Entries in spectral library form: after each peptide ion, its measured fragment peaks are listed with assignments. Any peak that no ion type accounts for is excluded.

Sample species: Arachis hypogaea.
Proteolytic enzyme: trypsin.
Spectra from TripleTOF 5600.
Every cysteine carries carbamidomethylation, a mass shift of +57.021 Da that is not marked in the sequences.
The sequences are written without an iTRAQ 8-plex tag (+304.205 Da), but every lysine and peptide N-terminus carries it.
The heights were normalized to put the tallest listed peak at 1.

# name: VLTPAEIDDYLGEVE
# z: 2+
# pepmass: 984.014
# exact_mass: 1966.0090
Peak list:
136.0742|0.475 [imm. Y];148.0597|0.096 [y1];169.0971|0.029 [PA internal];171.1109|0.041 [LG internal];187.0704|0.091 [GE internal];229.1166|0.049 [y2-H2O];247.1282|0.196 [y2];277.1537|0.029 [YL internal];286.1384|0.092 [GEV internal];300.1523|0.080 [LGE internal];
344.1436|0.096 [IDD internal];376.2814|0.050 [a1];394.1208|0.034 [DDY internal];399.2200|0.041 [LGEV internal];404.2773|0.447 [b1];415.1844|0.027 [y4-H2O];433.1905|0.039 [y4];473.1864|0.022 [EIDD internal];517.3600|0.293 [b2];526.2482|0.050 [PAEID internal];
546.2728|0.042 [y5];590.4199|0.027 [a3];600.4009|0.164 [b3-H2O];618.4111|0.752 [b3];786.4952|0.160 [b5];915.5426|0.062 [b6];1028.6260|0.067 [b7];1143.6567|0.046 [b8];1240.6525|0.034 [b9-H2O];1258.6854|1.000 [b9];
1393.7435|0.042 [a10];1421.7439|0.221 [b10];1534.8165|0.053 [b11];1591.8383|0.046 [b12]
Conf.: 99%

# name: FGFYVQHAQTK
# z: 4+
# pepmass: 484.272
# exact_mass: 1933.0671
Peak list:
110.0704|0.521 [imm. H];136.0752|1.000 [imm. Y];181.1082|0.067 [HA-CO internal];209.1033|0.166 [HA internal];283.1448|0.110 [FY-CO internal];305.2121|0.222 [cleaved tag];311.1376|0.032 [FY internal];424.2784|0.131 [a1];451.3135|0.251 [y1];452.2783|0.475 [b1];
465.2199|0.025 [QHAQ internal];481.3089|0.050 [a2];509.3022|0.743 [b2];552.3652|0.216 [y2];558.3304|0.068 [y7^2+];628.3744|0.186 [a3];639.8549|0.074 [y8^2+];656.3668|0.164 [b3];662.4123|0.087 [y3-H2O];663.3894|0.062 [y3-NH3];
680.4186|0.101 [y3];734.4389|0.024 [y4-NH3];751.4571|0.176 [y4];871.4902|0.027 [y5-NH3];888.5184|0.120 [y5];998.5554|0.123 [y6-H2O]
Conf.: 99%

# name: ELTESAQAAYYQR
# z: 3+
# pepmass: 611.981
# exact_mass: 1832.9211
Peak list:
136.0733|1.000 [imm. Y];175.1183|0.460 [y1];434.2485|0.714 [b1];466.2422|0.382 [y3];547.3319|0.670 [b2];620.3826|0.107 [a3];629.3070|0.204 [y4];630.3773|0.447 [b3-H2O];648.3751|0.290 [b3];700.3313|0.560 [y5];
771.3582|0.321 [y6];777.4289|0.432 [b4];846.4393|0.382 [b5-H2O];864.4551|0.277 [b5];882.4081|0.178 [y7-NH3];917.4857|0.082 [b6-H2O];935.4928|0.082 [b6];970.4816|0.077 [y8]
Conf.: 99%